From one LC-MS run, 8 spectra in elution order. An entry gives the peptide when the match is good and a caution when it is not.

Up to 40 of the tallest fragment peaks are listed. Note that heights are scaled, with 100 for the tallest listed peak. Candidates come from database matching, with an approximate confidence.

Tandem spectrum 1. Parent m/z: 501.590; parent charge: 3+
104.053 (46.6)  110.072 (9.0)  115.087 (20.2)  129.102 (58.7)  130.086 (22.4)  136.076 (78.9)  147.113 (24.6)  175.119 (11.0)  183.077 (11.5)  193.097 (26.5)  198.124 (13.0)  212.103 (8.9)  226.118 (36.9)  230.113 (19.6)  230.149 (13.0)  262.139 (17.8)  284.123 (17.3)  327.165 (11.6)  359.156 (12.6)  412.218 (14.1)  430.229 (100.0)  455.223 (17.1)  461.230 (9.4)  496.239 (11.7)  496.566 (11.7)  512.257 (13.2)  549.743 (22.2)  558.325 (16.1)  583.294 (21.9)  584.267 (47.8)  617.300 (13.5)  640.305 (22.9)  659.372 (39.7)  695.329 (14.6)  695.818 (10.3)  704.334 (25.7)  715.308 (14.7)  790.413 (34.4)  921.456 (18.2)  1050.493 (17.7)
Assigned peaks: 129.102 is a2 | 175.119 is y1 | 617.300 is y6 | 704.334 is y7
Rank 1: VGQQATTLSGGEAQR
Posterior probability: 60%
Could also be: -
Neutral mass: 1501.748 Da

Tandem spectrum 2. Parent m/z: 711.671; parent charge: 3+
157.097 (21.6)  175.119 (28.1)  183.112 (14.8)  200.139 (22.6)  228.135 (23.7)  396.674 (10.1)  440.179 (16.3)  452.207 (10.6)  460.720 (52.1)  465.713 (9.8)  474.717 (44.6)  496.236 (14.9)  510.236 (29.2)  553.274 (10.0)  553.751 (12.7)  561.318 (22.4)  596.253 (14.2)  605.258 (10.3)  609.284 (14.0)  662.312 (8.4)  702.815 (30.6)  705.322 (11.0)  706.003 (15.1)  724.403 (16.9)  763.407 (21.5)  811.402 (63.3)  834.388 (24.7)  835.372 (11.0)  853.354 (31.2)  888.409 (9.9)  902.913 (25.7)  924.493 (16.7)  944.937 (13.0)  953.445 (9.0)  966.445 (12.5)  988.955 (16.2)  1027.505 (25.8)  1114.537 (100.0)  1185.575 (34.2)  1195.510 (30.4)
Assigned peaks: 157.097 is b2 | 175.119 is y1 | 200.139 is a3 | 228.135 is b3 | 465.713 is b10-18^2+ | 474.717 is b10^2+ | 510.236 is b11^2+ | 553.274 is b6 | 553.751 is b12^2+ | 561.318 is y5 | 596.253 is b13-18^2+ | 605.258 is b13^2+ | 705.322 is b15^2+ | 706.003 is precursor-17^3+ | 811.402 is y7 | 834.388 is y16^2+ | 902.913 is y17^2+ | 924.493 is y8 | 944.937 is y18-17^2+ | 953.445 is y18^2+ | 988.955 is y19^2+ | 1027.505 is y9 | 1114.537 is y10 | 1185.575 is y11
Rank 1: GVATHSSGNHASCLSYAAMLR
Posterior probability: 90%
Could also be: -
Protein match: beta-hydroxyaspartate dehydratase (bhcB, A1B8Z2); Location: 72-92; Neutral mass: 2131.991 Da

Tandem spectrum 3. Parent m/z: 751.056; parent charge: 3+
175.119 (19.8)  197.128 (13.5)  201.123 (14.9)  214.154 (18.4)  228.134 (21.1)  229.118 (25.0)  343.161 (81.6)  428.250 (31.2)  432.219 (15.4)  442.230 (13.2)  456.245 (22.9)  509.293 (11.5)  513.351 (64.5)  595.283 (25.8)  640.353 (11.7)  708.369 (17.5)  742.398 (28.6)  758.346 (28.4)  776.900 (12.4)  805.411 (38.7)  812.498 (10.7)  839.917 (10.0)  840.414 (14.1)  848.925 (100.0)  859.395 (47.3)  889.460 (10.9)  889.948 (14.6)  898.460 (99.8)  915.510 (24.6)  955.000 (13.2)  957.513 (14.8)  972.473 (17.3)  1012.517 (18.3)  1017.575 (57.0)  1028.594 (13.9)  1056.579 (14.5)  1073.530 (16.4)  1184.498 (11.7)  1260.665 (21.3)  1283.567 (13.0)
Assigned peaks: 201.123 is internal ID-28 | 228.134 is b3 | 229.118 is internal ID | 343.161 is b4 | 428.250 is a5 | 456.245 is b5 | 513.351 is y4 | 640.353 is y11^2+ | 776.900 is y14^2+ | 805.411 is y15^2+ | 812.498 is y7 | 839.917 is y16-18^2+ | 840.414 is y16-17^2+ | 848.925 is y16^2+ | 889.460 is y17-18^2+ | 889.948 is y17-17^2+ | 898.460 is y17^2+ | 915.510 is y8 | 955.000 is y18^2+ | 1012.517 is y19^2+ | 1028.594 is y9
Rank 1: GGIDIVSGGTDNHLCLADLRPK
Posterior probability: 90%
Could also be: -
Protein match: Serine hydroxymethyltransferase (glyA, A1B0I7); Location: 307-328; Neutral mass: 2250.146 Da

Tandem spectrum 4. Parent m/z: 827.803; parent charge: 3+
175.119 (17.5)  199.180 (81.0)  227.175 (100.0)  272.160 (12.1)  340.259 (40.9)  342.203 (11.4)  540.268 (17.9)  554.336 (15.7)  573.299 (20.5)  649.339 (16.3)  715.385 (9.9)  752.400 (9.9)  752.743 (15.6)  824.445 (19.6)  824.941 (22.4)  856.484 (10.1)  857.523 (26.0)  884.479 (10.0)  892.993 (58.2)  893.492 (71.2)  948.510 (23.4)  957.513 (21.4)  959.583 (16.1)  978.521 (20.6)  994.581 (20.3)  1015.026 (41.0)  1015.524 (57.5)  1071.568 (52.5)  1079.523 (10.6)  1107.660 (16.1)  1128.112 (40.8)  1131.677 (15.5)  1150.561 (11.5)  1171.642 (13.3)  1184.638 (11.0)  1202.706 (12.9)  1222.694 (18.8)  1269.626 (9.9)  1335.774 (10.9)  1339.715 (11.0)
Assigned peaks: 175.119 is y1 | 199.180 is a2 | 227.175 is b2 | 340.259 is b3 | 342.203 is internal LLD | 554.336 is y9^2+ | 857.523 is y7 | 884.479 is y15-17^2+ | 892.993 is y15^2+ | 893.492 is y15^2+ isotope | 948.510 is y16-18^2+ | 957.513 is y16^2+ | 994.581 is y8 | 1015.026 is y17^2+ | 1015.524 is y17^2+ isotope | 1071.568 is y18^2+ | 1107.660 is y9 | 1128.112 is y19^2+ | 1222.694 is y10 | 1335.774 is y11
Rank 1: ILLLDEPTNHLDIHQQLSILR
Posterior probability: 90%
Could also be: -
Chemical formula: C111H185N31O33; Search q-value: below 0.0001; Protein match: ABC transporter related protein (Pden_2982, A1B6C1); Location: 158-178; Neutral mass: 2480.387 Da

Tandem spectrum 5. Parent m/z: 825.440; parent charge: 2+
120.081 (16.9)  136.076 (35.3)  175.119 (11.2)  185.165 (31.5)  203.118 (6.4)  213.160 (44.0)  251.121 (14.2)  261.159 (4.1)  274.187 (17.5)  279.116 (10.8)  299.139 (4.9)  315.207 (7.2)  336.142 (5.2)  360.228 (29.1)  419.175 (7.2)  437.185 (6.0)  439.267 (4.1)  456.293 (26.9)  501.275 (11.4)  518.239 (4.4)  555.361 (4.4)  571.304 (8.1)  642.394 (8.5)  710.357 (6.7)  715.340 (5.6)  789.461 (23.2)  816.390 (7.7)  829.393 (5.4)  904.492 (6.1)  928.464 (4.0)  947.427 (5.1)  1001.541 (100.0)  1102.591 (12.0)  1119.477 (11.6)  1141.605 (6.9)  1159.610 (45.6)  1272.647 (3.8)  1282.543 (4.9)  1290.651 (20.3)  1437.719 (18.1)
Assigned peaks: 120.081 is imm. F | 175.119 is y1 | 185.165 is a2 | 213.160 is b2 | 251.121 is internal FM-28 | 261.159 is internal IF | 279.116 is internal FM | 360.228 is b3 | 437.185 is internal FMGT | 439.267 is y4-17 | 456.293 is y4 | 501.275 is y9^2+ | 555.361 is y5 | 571.304 is y11-18^2+ | 642.394 is y6 | 710.357 is y13-18^2+ | 789.461 is y7 | 904.492 is y8 | 1001.541 is y9 | 1102.591 is y10 | 1141.605 is y11-18 | 1159.610 is y11 | 1272.647 is y12-18 | 1290.651 is y12 | 1437.719 is y13
Rank 1: VIFMGTPDFSVPALR
Posterior probability: 99%
Could also be: -
Chemical formula: C77H120N18O20S; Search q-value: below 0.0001; Protein match: Methionyl-tRNA formyltransferase (fmt, A1AZR0); Location: 3-17; Neutral mass: 1648.865 Da
Likely interfering peptide: VTEGVVDEVVYYGDMTYYDVR (3+, m/z 824.71): 274.187 is y2 | 715.340 is y5 | 816.390 is y6 | 829.393 is b8 | 928.464 is b9 | 947.427 is y7 | 1119.477 is y9 | 1282.543 is y10

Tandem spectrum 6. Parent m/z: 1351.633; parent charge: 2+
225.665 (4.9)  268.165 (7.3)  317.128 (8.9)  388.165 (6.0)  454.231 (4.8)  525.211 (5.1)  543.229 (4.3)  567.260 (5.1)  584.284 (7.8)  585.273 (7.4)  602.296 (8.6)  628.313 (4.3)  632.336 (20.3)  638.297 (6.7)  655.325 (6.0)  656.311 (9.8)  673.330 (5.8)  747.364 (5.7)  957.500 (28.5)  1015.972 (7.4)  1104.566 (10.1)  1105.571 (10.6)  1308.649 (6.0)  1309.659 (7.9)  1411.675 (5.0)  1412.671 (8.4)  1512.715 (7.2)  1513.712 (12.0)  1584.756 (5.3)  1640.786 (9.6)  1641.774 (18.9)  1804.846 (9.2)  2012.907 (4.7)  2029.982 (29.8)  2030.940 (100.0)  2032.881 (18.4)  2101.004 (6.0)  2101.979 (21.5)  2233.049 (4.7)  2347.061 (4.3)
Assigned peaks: 268.165 is b3-18 | 317.128 is internal ANM | 388.165 is internal ANMA | 454.231 is b5-17 | 584.284 is b6-18 | 585.273 is b6-17 | 602.296 is b6 | 632.336 is y5 | 655.325 is b7-18 | 656.311 is b7-17 | 673.330 is b7 | 747.364 is y6 | 957.500 is y8 | 1104.566 is y9 | 1105.571 is y9 isotope | 1308.649 is y11 | 1309.659 is y11 isotope | 1411.675 is y12 | 1412.671 is y12 isotope | 1512.715 is y13 | 1513.712 is y13 isotope | 1640.786 is y15 | 2012.907 is y18-17
Rank 1: ATIANMAPEYGATCGFFPIDNETLR
Posterior probability: 90%
Could also be: -
Protein match: Aconitate hydratase (Pden_4301, A1BA21); Location: 308-332; Neutral mass: 2701.251 Da

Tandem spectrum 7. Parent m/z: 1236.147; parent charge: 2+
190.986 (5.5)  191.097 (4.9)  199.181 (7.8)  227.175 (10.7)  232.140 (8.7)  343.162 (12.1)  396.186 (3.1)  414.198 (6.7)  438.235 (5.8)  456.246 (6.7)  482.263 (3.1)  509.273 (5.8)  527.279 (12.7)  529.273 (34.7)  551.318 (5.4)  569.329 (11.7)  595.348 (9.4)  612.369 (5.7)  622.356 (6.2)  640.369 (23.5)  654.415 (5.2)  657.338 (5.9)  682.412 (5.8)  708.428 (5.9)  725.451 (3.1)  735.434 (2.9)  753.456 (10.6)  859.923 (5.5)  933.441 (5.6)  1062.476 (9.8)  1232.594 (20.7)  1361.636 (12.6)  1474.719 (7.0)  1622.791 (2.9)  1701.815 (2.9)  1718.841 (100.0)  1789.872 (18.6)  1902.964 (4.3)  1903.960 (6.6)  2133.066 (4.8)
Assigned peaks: 199.181 is a2 | 227.175 is b2 | 232.140 is y2 | 343.162 is internal LGGD | 529.273 is y5 | 551.318 is b6-18 | 569.329 is b6 | 654.415 is a7 | 657.338 is y6 | 682.412 is b7 | 725.451 is a8 | 735.434 is b8-18 | 753.456 is b8 | 859.923 is y15^2+ | 933.441 is y8 | 1062.476 is y9 | 1232.594 is y11 | 1361.636 is y12 | 1474.719 is y13 | 1701.815 is y15-17 | 1718.841 is y15 | 1789.872 is y16 | 1902.964 is y17 | 1903.960 is y17 isotope
Rank 1: LLLGGDLAPFLEGLEEFQPAEGR
Posterior probability: 99%
Could also be: -
Chemical formula: C113H175N27O35; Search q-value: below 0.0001; Protein match: Mur ligase, middle domain protein (Pden_2407, A1B4Q1); Location: 854-876; Neutral mass: 2470.279 Da

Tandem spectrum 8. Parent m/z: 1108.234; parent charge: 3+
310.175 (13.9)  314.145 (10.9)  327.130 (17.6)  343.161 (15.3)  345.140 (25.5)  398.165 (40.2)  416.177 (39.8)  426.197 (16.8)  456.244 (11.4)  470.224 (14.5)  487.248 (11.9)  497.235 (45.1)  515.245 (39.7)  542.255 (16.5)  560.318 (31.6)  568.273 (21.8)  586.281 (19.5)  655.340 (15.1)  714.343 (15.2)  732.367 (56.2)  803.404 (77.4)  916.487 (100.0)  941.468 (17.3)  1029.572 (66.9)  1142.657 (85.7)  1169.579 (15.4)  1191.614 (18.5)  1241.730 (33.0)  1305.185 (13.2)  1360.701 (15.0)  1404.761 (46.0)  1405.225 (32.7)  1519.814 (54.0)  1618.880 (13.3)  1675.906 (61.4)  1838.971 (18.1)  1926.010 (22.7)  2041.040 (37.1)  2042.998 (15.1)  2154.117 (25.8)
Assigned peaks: 310.175 is y2 | 314.145 is internal AQN | 327.130 is b4-18 | 343.161 is internal NID | 345.140 is b4 | 398.165 is b5-18 | 416.177 is b5 | 456.244 is internal NIDI | 487.248 is a6 | 497.235 is b6-18 | 515.245 is b6 | 560.318 is y4 | 568.273 is b7-18 | 586.281 is b7 | 714.343 is b8 | 732.367 is y6 | 803.404 is y7 | 916.487 is y8 | 941.468 is b10 | 1029.572 is y9 | 1142.657 is y10 | 1169.579 is b12 | 1191.614 is y21^2+ | 1241.730 is y11 | 1305.185 is y23^2+ | 1360.701 is y24-17^2+ | 1519.814 is y13 | 1618.880 is y14 | 1675.906 is y15 | 1838.971 is y16 | 1926.010 is y17 | 2041.040 is y18 | 2154.117 is y19
Rank 1: GTADAVAQNIDIIDSYGVDYVLILAGDHIYK
Posterior probability: 99%
Could also be: -
Chemical formula: C150H232N36O49; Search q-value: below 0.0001; Protein match: Glucose-1-phosphate adenylyltransferase (glgC, A1BAE7); Location: 108-138; Neutral mass: 3321.680 Da

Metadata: Origin (species): Paracoccus denitrificans SD1. Experimental condition: material: cells. Protease for the digest: trypsin. MS instrument: Orbitrap Exploris 480 | fragmentation: HCD.